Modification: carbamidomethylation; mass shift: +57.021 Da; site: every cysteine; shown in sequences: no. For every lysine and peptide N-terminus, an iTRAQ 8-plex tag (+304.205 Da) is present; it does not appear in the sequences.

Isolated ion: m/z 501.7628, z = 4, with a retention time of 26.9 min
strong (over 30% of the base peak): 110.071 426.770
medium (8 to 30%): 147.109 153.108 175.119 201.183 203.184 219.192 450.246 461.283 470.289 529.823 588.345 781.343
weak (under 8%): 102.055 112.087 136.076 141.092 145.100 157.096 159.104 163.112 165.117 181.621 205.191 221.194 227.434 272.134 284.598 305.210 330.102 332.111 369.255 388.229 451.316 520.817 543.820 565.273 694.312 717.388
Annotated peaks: [(175.119, "y1 +R"), (450.246, "y3 +FQ"), (565.273, "y4 +D"), (694.312, "y5 +E"), (781.343, "y6 +S"), (369.255, "b1(2+) +K"), (426.770, "b2(2+) +D"), (470.289, "b3(2+) +S"), (543.820, "b4(2+) +F"), (461.283, "b3-18(2+)"), (102.055, "imm E"), (110.071, "imm H"), (112.087, "imm R-17"), (305.210, "cleaved tag")]
Proposed sequence: KDSFHSEDFQR, 99%
Mods: only the fixed ones | Elemental formula: C74[13C]14H134N24[15N]2O27 | Monoisotopic mass: 2003.0322 Da | Bonds covered: 9 of 10 | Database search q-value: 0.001 | Observed mass: 2003.022 Da

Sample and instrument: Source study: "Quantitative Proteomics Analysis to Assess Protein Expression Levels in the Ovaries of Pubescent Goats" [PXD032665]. Taxonomy: Capra hircus. Digest: trypsin. Instrument of acquisition: Q Exactive HF.